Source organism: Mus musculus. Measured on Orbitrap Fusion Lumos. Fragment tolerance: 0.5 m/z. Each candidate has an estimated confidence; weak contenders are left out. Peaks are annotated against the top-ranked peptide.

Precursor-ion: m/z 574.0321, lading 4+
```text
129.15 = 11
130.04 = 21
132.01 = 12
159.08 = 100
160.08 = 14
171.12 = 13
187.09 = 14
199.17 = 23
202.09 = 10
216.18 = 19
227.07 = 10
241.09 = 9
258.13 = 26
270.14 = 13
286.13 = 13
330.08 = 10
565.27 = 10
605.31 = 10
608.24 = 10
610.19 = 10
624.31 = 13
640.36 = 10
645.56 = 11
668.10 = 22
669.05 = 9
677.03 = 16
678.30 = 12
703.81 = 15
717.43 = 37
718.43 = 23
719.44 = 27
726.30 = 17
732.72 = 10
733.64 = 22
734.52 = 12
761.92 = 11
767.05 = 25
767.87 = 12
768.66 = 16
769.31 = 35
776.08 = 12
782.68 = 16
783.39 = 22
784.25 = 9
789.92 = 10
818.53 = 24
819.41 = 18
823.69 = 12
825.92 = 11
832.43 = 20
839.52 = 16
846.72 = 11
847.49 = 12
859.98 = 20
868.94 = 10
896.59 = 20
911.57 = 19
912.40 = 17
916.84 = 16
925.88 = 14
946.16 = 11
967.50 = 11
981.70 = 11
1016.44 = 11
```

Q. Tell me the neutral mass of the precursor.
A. Take the m/z, subtract 1.00728, multiply what remains by 4, and you get 2292.099 Da.

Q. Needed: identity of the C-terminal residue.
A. R, arginine.

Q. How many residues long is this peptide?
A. It contains 20 residues.

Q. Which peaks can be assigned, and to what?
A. 608.24 y10++, 677.03 y11++, 783.39 y13++, 825.92 b15++, 839.52 y7+, 925.88 y17++, 1016.44 b18++ or y18++

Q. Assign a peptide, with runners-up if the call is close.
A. DFT(ph)GGVAGRHYGRVPQRPSR
Confidence: 0.98
Also possible: n/a

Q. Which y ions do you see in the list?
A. y7, y10, y11, y13 and y17.

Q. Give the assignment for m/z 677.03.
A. It is y11++ at m/z 677.03: the last 11 residues (HYGRVPQRPSR), charge 2+.